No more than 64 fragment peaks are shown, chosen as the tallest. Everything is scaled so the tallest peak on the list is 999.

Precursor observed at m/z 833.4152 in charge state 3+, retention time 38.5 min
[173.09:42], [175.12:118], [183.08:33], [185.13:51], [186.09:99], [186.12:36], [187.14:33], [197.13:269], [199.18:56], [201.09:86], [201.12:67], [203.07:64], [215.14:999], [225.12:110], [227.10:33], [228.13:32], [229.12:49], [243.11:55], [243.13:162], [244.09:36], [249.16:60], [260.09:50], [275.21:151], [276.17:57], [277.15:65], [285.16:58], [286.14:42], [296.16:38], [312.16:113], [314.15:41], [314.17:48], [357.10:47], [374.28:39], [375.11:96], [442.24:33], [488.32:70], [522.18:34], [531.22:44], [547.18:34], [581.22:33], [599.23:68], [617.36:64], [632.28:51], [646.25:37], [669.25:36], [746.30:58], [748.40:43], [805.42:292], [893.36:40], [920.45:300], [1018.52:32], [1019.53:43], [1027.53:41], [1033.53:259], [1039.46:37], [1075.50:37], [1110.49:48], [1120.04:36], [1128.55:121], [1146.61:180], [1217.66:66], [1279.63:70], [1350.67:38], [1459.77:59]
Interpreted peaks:
275.21 → y2
374.28 → y3
488.32 → y4
617.36 → y5
748.40 → y6
805.42 → y7
920.45 → y8
1033.53 → y9
1146.61 → y10
1217.66 → y11
1459.77 → y13
1027.53 → y18^2
1128.55 → y20^2
243.13 → b2
1039.46 → b9
1018.52 → y18-18^2
1120.04 → y20-17^2
225.12 → b2-18
312.16 → b3-18
599.23 → b6-18
746.30 → b7-18
893.36 → b8-18
632.28 → b11-18^2
215.14 → a2
185.13 → internal AL
201.12 → internal IS
203.07 → internal SD
229.12 → internal LD
243.11 → internal NQ
244.09 → internal EN
260.09 → internal SDG
276.17 → internal FK
286.14 → internal LDG
314.15 → internal NQA
375.11 → internal SDGD
442.24 → internal KNQA
Interpretation: EISDGDFFKNQALLDGMENVKK
Probability correct: 99%
PTMs: none | Calculated monoisotopic mass: 2497.2159 Da | Source protein: 2,3-bisphosphoglycerate-independent phosphoglycerate mutase (gpmI, C7GDM9) | Position in protein: 85-106 | Protein's organism: Roseburia intestinalis | Neutral mass: 2497.224 Da

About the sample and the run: Sample: Roseburia intestinalis L1-82. Sample details: strain: L1-82; genome: PRJNA30005; medium: YCFA with 0.5% glucose; time: mid-exponential phase. Proteolytic enzyme: trypsin. Measured on Q Exactive (HCD).